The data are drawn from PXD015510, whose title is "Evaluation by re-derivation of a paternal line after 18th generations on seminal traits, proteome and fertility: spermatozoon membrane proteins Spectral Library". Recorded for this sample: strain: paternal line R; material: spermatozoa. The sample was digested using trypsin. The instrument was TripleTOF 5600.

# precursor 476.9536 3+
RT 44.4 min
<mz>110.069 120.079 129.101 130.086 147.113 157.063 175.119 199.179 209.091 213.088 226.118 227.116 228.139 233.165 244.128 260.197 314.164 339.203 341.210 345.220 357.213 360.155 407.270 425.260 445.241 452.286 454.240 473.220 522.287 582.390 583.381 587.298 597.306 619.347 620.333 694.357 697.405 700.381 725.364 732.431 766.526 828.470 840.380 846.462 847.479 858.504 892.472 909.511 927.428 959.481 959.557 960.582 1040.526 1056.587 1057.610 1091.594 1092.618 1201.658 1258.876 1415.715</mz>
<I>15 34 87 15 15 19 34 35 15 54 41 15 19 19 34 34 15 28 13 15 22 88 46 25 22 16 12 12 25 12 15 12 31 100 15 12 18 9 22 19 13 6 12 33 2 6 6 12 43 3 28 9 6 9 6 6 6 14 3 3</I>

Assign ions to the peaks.
immonium F at 120.079, y1-H2O at 129.101, y1-NH3 at 130.086, y1 at 147.113, a2 at 199.179, y2 at 260.197, internal-IDK at 357.213, internal-PDF at 360.155, y3 at 407.270, b4-H2O at 452.286, y4 at 522.287, b5 at 583.381, y5 at 619.347, y6 at 732.431, y7-H2O at 828.470, y8 at 959.557

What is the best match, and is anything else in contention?
IIDKINLPDFLK
Chance of being right: 99%

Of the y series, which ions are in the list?
y1, y2, y3, y4, y5, y6 and y8.